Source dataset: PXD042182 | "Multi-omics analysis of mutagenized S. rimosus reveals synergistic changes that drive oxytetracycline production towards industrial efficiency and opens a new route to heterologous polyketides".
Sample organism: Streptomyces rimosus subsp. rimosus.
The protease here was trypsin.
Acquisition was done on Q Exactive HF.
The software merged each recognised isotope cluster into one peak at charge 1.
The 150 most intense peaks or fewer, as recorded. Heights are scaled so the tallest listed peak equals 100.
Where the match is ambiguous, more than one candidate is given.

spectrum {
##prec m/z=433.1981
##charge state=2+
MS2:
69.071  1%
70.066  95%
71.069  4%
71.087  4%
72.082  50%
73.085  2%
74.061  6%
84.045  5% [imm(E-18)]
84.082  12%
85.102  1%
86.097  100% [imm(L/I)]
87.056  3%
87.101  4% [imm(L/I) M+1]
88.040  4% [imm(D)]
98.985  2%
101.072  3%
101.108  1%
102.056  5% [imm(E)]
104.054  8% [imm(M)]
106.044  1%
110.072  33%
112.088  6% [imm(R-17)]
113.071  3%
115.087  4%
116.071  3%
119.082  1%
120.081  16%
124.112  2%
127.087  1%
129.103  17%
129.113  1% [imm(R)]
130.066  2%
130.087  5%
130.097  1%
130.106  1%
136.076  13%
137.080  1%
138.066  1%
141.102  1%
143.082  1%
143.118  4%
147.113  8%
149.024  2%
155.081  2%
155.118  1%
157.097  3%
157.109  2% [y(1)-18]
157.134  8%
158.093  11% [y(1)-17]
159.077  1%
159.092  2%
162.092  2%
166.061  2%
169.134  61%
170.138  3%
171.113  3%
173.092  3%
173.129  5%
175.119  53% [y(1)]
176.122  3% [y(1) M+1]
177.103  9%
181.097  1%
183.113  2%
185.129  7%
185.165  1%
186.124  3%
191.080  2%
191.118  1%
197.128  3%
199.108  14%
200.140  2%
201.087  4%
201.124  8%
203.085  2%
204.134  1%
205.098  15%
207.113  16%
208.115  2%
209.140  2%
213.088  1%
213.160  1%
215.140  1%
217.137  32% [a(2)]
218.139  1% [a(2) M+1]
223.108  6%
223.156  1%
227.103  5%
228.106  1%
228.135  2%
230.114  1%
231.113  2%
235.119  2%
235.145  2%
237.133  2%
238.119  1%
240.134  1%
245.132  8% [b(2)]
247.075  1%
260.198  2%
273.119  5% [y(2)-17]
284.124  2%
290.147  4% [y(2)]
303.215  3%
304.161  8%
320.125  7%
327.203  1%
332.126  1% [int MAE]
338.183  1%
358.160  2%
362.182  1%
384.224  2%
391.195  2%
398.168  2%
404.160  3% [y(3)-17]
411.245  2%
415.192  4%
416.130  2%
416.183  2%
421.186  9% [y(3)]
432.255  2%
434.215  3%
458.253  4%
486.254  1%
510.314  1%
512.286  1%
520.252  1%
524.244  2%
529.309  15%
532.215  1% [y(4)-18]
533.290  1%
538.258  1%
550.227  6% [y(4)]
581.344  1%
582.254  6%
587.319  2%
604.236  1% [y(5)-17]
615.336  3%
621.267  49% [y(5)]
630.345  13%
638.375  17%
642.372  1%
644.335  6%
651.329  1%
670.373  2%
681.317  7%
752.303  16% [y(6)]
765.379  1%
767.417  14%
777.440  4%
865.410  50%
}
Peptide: LMAEMDR
ID confidence: 0.99
Competing matches: none in contention
Modifications: none | Precursor error: -2.0 ppm | Intensity explained: 32% | Bonds covered: 6 of 6 | From protein: Acetyl-coenzyme A synthetase (acsA1, A0ABY3YVV4) | Measured neutral mass: 864.382 Da | Order taken from the database: none